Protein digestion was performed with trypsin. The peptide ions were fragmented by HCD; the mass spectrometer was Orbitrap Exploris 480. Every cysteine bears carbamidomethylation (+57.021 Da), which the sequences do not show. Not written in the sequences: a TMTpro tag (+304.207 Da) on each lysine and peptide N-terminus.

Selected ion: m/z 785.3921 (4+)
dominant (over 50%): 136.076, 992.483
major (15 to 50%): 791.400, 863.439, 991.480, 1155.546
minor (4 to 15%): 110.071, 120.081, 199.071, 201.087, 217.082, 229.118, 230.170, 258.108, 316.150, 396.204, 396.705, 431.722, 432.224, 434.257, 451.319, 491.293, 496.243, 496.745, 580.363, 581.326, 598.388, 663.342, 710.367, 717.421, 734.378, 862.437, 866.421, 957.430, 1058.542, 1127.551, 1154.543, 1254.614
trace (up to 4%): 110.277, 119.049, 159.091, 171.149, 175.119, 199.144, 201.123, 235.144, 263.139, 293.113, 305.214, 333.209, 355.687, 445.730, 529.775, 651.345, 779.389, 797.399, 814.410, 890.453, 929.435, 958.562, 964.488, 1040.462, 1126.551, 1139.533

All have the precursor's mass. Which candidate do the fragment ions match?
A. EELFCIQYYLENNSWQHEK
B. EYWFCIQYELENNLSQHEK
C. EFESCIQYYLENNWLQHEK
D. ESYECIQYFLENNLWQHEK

It's C: EFESCIQYYLENNWLQHEK.

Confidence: high, 99%
Ions assigned: 451.319 -> y1, 580.363 -> y2, 717.421 -> y3, 958.562 -> y5, 434.257 -> b1, 581.326 -> b2, 710.367 -> b3, 797.399 -> b4, 957.430 -> b5, 779.389 -> b4-H2O, 929.435 -> a5, 110.071 -> H immonium, 120.081 -> F immonium, 136.076 -> Y immonium, 159.091 -> W immonium, 305.214 -> cleaved tag